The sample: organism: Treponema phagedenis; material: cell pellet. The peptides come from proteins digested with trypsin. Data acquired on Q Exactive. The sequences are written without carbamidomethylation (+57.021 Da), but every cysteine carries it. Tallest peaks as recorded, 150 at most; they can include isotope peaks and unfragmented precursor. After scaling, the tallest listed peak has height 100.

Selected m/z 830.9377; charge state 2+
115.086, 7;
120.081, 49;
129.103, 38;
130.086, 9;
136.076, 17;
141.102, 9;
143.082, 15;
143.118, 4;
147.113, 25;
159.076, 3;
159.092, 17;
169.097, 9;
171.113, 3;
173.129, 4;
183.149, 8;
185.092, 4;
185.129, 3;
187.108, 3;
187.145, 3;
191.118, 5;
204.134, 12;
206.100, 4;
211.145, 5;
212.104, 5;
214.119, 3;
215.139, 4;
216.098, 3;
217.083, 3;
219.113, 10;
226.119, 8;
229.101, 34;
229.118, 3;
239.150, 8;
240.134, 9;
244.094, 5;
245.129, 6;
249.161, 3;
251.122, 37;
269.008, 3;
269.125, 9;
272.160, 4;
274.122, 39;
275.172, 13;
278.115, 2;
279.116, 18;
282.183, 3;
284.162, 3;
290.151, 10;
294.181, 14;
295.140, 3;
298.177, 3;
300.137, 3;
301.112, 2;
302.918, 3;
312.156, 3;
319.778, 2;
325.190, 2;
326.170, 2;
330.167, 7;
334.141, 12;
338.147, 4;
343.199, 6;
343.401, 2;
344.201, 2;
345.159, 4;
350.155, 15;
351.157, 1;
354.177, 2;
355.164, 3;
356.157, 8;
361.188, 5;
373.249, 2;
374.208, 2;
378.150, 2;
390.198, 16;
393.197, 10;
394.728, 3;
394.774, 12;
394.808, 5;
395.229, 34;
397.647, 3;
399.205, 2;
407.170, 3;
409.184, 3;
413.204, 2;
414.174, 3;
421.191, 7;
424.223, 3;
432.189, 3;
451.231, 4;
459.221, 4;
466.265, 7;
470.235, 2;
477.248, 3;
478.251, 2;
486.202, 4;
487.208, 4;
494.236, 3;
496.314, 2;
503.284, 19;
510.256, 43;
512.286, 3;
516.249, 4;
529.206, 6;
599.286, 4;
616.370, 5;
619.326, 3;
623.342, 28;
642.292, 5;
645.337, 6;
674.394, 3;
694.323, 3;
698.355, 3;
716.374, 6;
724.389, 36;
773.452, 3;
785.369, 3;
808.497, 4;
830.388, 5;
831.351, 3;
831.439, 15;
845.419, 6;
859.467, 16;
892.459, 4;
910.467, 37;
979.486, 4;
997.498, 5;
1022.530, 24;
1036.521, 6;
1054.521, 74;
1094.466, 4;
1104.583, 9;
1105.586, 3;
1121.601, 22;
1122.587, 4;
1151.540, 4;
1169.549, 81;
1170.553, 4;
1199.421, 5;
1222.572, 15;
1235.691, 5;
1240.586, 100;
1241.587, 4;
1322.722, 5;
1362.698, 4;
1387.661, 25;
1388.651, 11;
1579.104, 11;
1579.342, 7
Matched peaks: 147.113 is y1 +K | 204.134 is y2 +G | 275.172 is y3 +A | 390.198 is y4 +D | 503.284 is y5 +I | 616.370 is y6 +I | 859.467 is y8 +GW | 1022.530 is y9 +Y | 1121.601 is y10 +V | 169.097 is b2 +AP | 226.119 is b3 +G | 129.103 is y1-H2O | 130.086 is y1-NH3 | 187.108 is y2-NH3 | 1104.583 is y10-NH3 | 409.184 is b5-H2O | 141.102 is a2 | 136.076 is Y immonium | 159.092 is W immonium | 1105.586 is y10-NH3 iso1
Top candidate: APGNSIVYGWIIDAGK, firm
Modified residues: none | Calculated monoisotopic mass: 1659.8621 Da | Mass error: -0.7 ppm | Intensity explained: 19% | Backbone bonds with an ion: 11 of 15 | From protein: tRNA modification GTPase MnmE (mnmE, A0A0B7GVC4)
Likely also present: AAMFADGSWTLDTFK, 2+, precursor 830.89. Ions: 143.082 is b2 | 274.122 is b3 | 294.181 is y2 | 395.229 is y3 | 421.191 is b4 | 510.256 is y4 | 623.342 is y5 | 724.389 is y6 | 910.467 is y7 | 997.498 is y8 | 1054.521 is y9 | 1169.549 is y10 | 1240.586 is y11 | 1387.661 is y12